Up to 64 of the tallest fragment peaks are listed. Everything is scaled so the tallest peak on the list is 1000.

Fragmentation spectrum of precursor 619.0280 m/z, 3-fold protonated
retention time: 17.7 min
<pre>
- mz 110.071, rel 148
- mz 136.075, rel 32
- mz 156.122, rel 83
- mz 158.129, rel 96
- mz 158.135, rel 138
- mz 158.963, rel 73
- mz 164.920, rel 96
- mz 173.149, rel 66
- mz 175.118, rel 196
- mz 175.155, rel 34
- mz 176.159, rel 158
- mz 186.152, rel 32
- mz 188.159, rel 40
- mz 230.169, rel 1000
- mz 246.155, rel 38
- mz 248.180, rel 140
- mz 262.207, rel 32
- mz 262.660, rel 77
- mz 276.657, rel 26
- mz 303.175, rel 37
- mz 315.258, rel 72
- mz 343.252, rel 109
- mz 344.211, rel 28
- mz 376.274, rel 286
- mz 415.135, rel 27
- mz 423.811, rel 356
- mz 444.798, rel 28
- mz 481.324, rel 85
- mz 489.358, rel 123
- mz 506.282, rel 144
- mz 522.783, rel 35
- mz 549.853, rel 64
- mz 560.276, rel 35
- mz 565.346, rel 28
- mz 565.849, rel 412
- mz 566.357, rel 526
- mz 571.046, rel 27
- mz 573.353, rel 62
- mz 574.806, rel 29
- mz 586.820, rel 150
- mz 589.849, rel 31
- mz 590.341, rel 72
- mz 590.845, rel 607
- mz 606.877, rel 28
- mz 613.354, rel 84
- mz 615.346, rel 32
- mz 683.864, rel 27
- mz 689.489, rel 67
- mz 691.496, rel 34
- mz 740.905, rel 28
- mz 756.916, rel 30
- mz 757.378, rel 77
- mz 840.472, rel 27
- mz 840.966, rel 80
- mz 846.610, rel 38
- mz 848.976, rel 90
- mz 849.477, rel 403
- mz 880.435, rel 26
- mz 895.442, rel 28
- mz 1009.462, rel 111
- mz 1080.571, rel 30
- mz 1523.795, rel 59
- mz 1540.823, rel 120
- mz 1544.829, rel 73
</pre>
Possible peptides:
1. [TMT6plex]-IM[Dioxidation]HNHDK[TMT6plex]LK[TMT6plex]	90%
Intensity explained: 39%
Bonds covered: 8 of 8
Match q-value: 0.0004
From protein: Phosphatidylinositol 3-kinase regulatory subunit alpha (Pik3r1, P26450)
Residues: 524-532
Taxon: Mus musculus
Stretches of unproven order: none
Fragment annotation: y1 = 376.274, y2 = 489.358, y3 = 846.610, y3++ = 423.811, y4++ = 481.324, y5++ = 549.853, y6++ = 606.877, y8++ = 756.916, b1 = 343.252, b2 = 506.282, b4 = 757.378, b6 = 1009.462, b7++ = 683.864, a1 = 315.258, a3 = 615.346, p-NH3+++ = 613.354, M[Dioxidation]HN internal = 415.135, immonium H = 110.071, tag ion = 230.169

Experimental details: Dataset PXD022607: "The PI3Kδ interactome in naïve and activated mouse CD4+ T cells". organism=Mus musculus. Conditions of this sample: material: CD4+ T cell blasts; extract: streptavidin affinity purification; mixed: p110δ-AviTag vs control pull-down, unstimulated vs TCR-stimulated. Digestion: trypsin. Fragmentation was carried out by HCD, with Q Exactive Plus as the instrument.